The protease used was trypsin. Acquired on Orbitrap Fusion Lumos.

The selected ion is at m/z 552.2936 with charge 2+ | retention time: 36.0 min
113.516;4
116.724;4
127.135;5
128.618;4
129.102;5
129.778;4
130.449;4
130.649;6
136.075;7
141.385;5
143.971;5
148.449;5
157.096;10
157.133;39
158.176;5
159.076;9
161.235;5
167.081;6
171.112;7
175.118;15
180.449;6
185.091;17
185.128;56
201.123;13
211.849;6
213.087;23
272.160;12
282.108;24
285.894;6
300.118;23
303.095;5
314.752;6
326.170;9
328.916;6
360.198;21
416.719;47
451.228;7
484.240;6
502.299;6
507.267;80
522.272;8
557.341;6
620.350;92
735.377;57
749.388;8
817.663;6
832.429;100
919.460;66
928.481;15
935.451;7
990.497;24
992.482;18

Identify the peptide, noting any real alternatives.
  LASPDIFANR, 99%

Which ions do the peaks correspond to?
| m/z | ion |
|---|---|
| 157.096 | int SP-CO |
| 157.133 | a2 |
| 159.076 | int AS |
| 167.081 | int SP-H2O |
| 175.118 | y1 |
| 185.091 | int SP |
| 185.128 | b2 |
| 213.087 | int PD |
| 272.160 | b3 |
| 282.108 | int SPD-H2O |
| 300.118 | int SPD |
| 326.170 | int PDI |
| 360.198 | y3 |
| 416.719 | y7++ |
| 451.228 | y8-H2O++ |
| 484.240 | b5 |
| 507.267 | y4 |
| 620.350 | y5 |
| 735.377 | y6 |
| 832.429 | y7 |
| 919.460 | y8 |
| 990.497 | y9 |

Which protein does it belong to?
Multifunctional fusion protein (secDF, A5FHP4), residues 145 to 154.

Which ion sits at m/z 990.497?
The peak at m/z 990.497 is y9: the last 9 residues (ASPDIFANR), charge 1+.

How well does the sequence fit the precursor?
The theoretical m/z is 552.2958, which gives an error of -4.0 ppm.